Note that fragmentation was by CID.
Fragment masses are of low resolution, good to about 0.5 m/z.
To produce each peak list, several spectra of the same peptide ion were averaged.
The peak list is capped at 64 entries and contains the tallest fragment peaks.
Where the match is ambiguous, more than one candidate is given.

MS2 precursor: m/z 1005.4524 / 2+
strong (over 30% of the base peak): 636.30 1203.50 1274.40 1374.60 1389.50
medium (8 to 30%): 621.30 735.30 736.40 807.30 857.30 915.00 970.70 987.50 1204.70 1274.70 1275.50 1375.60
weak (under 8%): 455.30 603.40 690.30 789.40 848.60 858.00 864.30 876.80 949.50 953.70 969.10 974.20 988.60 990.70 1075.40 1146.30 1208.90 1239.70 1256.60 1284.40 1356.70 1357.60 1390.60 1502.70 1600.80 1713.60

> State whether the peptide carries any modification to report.
No.

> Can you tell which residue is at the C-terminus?
Residue: tyrosine (Y).

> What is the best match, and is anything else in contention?
TYQDLDAPNQEVPELDY (confidence 99%)

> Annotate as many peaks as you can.
636.30 (y5) | 735.30 (y6 +V) | 864.30 (y7 +E) | 1203.50 (y10 +PNQ) | 1274.40 (y11 +A) | 1389.50 (y12 +D) | 1502.70 (y13 +L) | 621.30 (b5) | 736.40 (b6 +D) | 807.30 (b7 +A) | 1146.30 (b10 +PNQ) | 1374.60 (b12 +EV) | 1713.60 (b15 +PEL) | 1256.60 (y11-H2O) | 603.40 (b5-H2O) | 789.40 (b7-H2O) | 1356.70 (b12-H2O) | 1204.70 (y10 M+1) | 1375.60 (b12 M+1) | 1390.60 (y12 M+1)

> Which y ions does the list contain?
y5, y6, y7, y10, y11, y12 and y13.

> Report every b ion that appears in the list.
b5, b6, b7, b10, b12 and b15.